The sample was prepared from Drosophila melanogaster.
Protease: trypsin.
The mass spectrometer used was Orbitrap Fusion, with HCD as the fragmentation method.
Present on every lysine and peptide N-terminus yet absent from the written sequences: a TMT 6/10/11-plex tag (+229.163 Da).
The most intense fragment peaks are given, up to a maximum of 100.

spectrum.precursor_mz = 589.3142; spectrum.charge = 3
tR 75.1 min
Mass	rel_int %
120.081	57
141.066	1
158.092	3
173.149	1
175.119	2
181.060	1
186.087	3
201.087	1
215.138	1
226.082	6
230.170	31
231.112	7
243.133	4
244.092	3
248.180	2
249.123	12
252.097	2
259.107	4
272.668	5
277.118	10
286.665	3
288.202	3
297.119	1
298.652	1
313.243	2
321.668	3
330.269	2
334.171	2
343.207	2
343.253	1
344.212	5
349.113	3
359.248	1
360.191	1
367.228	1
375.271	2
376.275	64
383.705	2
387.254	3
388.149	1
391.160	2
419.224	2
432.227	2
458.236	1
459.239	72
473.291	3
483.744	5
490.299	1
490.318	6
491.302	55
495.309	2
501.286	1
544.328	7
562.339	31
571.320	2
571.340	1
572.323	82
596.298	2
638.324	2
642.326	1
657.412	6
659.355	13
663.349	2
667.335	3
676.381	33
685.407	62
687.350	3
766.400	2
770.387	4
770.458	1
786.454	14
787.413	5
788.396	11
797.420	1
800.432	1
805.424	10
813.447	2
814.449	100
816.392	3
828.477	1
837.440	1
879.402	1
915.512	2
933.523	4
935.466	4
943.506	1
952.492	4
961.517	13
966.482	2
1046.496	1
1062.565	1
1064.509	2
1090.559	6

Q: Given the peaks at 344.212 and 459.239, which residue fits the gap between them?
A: The gap comes to 115.027. The residue that fits is aspartate (D), residue mass 115.027.

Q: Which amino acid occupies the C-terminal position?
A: K, lysine.

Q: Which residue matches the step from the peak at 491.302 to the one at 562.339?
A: The difference is 71.037, which corresponds to alanine (A), residue mass 71.037.

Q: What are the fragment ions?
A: b(5)+ (814.449), b(3)+ (572.323), b(2)+ (459.239), y(1)+ (376.275), b(4)+ (685.407), Imm-F (120.081), y(2)+ (491.302), y(4)+ (676.381), tag ion (230.170), y(3)+ (562.339), a(5)+ (786.454), b(6)+ (961.517), y(4)-NH3+ (659.355), int(EF-CO) (249.123), y(5)-NH3+ (788.396), int(EF) (277.118), y(5)+ (805.424), a(3)+ (544.328), b(7)+ (1090.559), int(EN-H2O) (226.082), a(4)+ (657.412), y(3)-H2O++ (272.668), y(5)-H2O+ (787.413), b(1)+ (344.212), a(6)+ (933.523), int(LE) (243.133), y(6)-NH3+ (935.466), y(6)+ (952.492), int(EF-H2O) (259.107), int(NA-CO) (158.092), int(EN) (244.092), y(2)-H2O+ (473.291), int(NA) (186.087), int(FEN) (391.160), y(7)-NH3+ (1064.509), b(6)-H2O+ (943.506), a(7)+ (1062.565), int(LE-CO) (215.138), b(5)-NH3+ (797.420), y(1)-NH3+ (359.248)

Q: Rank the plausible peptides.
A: NDILEFENADK
ID confidence: almost certain

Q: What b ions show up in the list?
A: b1, b2, b3, b4, b5, b6 and b7.

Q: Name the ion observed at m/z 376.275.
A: What appears at m/z 376.275 is y(1)+, namely the last residue (K), charge 1+.

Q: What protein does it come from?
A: Ankyrin 2, isoform U (Ank2, M9MRX4), residues 12163 to 12173 (not unique: other genes encoding it, 1).

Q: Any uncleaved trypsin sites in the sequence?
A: Missed sites: 0.